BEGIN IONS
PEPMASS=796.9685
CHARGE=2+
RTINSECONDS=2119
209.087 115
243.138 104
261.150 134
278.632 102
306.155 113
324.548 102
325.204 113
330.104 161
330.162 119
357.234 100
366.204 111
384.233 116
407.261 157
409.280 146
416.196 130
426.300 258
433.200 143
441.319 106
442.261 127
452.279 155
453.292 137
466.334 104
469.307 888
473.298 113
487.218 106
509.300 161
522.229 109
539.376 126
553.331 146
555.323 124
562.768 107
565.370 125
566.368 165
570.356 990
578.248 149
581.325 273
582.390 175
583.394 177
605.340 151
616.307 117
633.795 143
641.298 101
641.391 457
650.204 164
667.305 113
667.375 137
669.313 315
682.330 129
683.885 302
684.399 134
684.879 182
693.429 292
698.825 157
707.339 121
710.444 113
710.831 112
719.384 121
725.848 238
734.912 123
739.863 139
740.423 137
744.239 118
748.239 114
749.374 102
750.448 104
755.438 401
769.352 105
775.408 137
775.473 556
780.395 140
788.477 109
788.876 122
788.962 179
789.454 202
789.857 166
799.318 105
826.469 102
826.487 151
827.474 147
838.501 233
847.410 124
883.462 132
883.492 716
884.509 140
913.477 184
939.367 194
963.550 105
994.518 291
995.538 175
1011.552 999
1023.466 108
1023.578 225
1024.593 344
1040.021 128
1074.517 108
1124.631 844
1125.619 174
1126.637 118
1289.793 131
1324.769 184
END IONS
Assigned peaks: nothing assigned
Sequence: no peptide assigned

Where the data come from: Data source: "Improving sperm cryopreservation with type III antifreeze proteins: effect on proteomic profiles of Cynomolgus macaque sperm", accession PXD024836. Sample details: organism: Macaca fascicularis; material: sperm. Enzyme used for proteolysis: trypsin. The spectra were recorded on timsTOF Pro.